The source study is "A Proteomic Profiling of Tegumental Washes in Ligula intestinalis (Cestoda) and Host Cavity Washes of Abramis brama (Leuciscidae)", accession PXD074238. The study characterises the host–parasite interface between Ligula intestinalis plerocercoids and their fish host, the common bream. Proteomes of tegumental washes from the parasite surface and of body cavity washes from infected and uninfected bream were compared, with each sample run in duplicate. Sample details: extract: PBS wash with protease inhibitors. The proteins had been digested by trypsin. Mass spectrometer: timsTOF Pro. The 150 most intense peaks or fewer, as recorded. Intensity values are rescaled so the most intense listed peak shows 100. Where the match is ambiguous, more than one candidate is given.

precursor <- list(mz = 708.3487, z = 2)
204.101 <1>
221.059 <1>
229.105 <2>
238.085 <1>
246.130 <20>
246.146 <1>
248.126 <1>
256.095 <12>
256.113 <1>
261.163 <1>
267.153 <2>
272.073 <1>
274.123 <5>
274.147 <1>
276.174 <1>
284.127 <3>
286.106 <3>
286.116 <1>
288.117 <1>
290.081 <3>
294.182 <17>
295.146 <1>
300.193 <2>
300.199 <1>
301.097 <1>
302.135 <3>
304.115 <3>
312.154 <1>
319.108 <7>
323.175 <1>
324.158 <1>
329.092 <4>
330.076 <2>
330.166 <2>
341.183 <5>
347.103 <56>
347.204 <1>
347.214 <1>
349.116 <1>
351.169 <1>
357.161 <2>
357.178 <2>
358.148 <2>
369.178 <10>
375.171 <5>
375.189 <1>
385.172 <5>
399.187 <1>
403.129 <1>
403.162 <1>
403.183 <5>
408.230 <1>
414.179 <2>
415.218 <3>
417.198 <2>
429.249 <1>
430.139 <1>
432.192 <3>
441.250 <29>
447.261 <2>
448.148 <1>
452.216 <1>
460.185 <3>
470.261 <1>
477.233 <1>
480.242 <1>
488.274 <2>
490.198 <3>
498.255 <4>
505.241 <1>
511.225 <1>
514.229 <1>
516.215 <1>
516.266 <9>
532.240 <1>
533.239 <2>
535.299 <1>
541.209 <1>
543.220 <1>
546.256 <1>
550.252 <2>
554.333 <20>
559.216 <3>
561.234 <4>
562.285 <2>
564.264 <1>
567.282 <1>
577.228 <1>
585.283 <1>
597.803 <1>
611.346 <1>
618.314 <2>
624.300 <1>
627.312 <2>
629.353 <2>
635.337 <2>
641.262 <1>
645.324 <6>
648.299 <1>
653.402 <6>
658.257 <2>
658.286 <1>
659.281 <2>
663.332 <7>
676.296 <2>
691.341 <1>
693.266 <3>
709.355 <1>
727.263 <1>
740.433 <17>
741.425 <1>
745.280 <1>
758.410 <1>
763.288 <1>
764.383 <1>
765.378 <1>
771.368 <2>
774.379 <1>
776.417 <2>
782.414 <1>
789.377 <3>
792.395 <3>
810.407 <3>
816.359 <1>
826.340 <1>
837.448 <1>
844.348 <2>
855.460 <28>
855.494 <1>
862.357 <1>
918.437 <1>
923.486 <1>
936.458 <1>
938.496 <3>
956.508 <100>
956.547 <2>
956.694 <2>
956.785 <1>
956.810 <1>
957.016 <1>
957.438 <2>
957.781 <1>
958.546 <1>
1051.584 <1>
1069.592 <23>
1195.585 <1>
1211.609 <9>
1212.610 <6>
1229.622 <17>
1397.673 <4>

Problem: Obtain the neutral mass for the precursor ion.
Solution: 1414.683 Da [(m/z − 1.00728) × 2].

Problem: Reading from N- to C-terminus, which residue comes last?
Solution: Lysine (K).

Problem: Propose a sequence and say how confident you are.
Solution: GEC(+57.02)ITDSVLFFK [99%]

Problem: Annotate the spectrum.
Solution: 294.182 (y2), 441.250 (y3), 554.333 (y4), 653.402 (y5), 740.433 (y6), 855.460 (y7), 956.508 (y8), 1069.592 (y9), 535.299 (y9++), 1229.622 (y10), 347.103 (b3), 460.185 (b4), 561.234 (b5), 763.288 (b7), 862.357 (b8), 837.448 (y7-H2O), 938.496 (y8-H2O), 1051.584 (y9-H2O), 1211.609 (y10-H2O), 329.092 (b3-H2O), 543.220 (b5-H2O), 745.280 (b7-H2O), 844.348 (b8-H2O), 957.438 (b9-H2O), 319.108 (a3), 432.192 (a4), 533.239 (a5), 274.123 (int. C(+57.02)I), 290.081 (int. EC(+57.02)), 295.146 (int. FF), 300.193 (int. SVL), 302.135 (int. DSV), 304.115 (int. TDS), 312.154 (int. ITD-H2O), 330.166 (int. ITD), 357.161 (int. C(+57.02)IT-H2O), 375.171 (int. C(+57.02)IT), 403.162 (int. EC(+57.02)I), 403.183 (int. TDSV), 408.230 (int. LFF), 415.218 (int. DSVL), 417.198 (int. ITDS), 447.261 (int. SVLF), 490.198 (int. C(+57.02)ITD), 1212.610 (y10-H2O isotope)

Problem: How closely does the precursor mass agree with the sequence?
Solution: We calculate m/z 708.3474, so the error is +1.8 ppm.

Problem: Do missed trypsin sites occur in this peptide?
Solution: Zero missed sites.

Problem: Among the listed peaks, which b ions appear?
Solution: b3, b4, b5, b7 and b8.